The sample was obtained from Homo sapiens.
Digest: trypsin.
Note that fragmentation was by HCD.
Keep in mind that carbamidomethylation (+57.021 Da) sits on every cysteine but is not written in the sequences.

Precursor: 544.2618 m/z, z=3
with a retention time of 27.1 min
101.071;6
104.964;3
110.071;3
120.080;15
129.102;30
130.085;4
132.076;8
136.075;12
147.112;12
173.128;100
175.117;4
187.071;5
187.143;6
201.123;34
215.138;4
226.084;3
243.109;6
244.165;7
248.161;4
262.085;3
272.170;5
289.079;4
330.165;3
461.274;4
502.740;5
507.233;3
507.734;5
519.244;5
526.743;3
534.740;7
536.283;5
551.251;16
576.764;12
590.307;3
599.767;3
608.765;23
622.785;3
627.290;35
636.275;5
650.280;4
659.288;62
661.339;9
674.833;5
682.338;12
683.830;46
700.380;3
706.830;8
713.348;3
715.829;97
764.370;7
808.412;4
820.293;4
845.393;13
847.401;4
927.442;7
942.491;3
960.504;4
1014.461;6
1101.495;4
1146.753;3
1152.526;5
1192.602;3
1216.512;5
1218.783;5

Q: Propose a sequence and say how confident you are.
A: TVITDSSYKENAM[+15.9949]R
Match probability: 99%
Lower-ranked matches: none

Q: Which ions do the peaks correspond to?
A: 175.12 -> y1, 507.23 -> y4, 636.28 -> y5, 764.37 -> y6, 1014.46 -> y8, 507.73 -> y8^2, 1101.50 -> y9, 551.25 -> y9^2, 1216.51 -> y10, 608.77 -> y10^2, 659.29 -> y11^2, 715.83 -> y12^2, 201.12 -> b2, 1152.53 -> y10-64, 576.76 -> y10-64^2, 627.29 -> y11-64^2, 650.28 -> y11-18^2, 683.83 -> y12-64^2, 706.83 -> y12-18^2, 173.13 -> a2, 187.14 -> int(IT-28), 215.14 -> int(IT), 330.17 -> int(ITD), 136.08 -> Imm-Y

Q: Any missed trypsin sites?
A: Yes: after K9 (1 in all).

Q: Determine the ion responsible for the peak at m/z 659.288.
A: The peak at m/z 659.288 is the ion y11^2, which here means the last 11 residues (TDSSYKENAMR), charge 2+.

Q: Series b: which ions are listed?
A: b2.